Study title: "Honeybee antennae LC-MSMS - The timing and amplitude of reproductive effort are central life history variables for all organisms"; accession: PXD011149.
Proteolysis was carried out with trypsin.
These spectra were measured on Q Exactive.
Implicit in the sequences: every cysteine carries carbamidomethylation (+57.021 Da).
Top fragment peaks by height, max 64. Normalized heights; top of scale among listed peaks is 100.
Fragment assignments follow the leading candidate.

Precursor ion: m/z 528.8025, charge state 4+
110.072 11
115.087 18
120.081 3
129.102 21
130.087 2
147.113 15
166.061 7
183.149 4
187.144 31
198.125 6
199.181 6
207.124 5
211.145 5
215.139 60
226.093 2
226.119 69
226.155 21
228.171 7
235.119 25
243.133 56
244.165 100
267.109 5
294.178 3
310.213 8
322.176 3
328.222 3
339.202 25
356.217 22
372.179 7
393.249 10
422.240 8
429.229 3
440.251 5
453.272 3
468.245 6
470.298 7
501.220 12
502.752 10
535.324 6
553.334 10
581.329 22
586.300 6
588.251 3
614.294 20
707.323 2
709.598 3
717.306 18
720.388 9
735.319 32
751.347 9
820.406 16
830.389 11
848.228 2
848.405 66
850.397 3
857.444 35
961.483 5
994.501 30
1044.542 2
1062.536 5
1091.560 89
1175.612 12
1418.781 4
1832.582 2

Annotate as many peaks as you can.
147.113 y1 +K
244.165 y2 +P
720.388 y6
857.444 y7 +H
429.229 y7++
994.501 y8 +H
1091.560 y9 +P
1418.781 y12 +TLI
243.133 b2 +IE
356.217 b3 +I
453.272 b4 +P
581.329 b5 +Q
129.102 y1-H2O
130.087 y1-NH3
226.155 y2-H2O
215.139 a2
328.222 a3
553.334 a5
183.149 int. IP-CO
198.125 int. PQ-CO
207.124 int. PH-CO
211.145 int. IP
226.119 int. PQ
235.119 int. PH
267.109 int. HE
339.202 int. IPQ
372.179 int. PHH
440.251 int. PQIT
468.245 int. EIPQ
501.220 int. PHHE
588.251 int. PHHES
735.319 int. PHHESF
110.072 imm(H)
120.081 imm(F)

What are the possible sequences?
IEIPQITLIPHHESFIPK
Certainty: 99%